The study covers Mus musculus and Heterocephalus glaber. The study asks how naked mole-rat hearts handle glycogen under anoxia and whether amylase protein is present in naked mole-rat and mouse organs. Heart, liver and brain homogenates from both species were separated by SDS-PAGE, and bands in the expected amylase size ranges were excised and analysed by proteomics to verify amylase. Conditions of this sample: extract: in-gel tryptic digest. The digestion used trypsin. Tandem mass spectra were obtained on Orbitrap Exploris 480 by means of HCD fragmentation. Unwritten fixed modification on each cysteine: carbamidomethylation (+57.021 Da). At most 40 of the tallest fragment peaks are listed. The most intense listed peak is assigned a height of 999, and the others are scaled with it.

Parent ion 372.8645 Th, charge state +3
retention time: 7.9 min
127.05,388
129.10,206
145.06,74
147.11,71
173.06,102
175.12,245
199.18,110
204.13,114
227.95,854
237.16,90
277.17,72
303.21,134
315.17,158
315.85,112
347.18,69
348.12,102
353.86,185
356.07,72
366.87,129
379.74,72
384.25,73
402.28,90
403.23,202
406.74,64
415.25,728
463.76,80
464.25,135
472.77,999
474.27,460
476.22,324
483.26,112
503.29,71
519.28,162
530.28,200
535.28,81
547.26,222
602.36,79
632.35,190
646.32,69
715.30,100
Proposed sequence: GDDAREAVKR
Assignment confidence: 99%
Formula: C44H77N17O17 | Calculated monoisotopic mass: 1115.5683 Da | Mass error: +3.0 ppm | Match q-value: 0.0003 | Observed mass: 1115.572 Da
Annotation: a2 = 145.06, b2 = 173.06, y1 = 175.12, y4^2 = 237.16, y7^3 = 277.17, y2 = 303.21, y9^3 = 353.86, y6^2 = 379.74, y3 = 402.28, y7-17^2 = 406.74, y7^2 = 415.25, y8-18^2 = 463.76, y8-17^2 = 464.25, y8^2 = 472.77, y9^2 = 530.28, y5 = 602.36, b7 = 715.30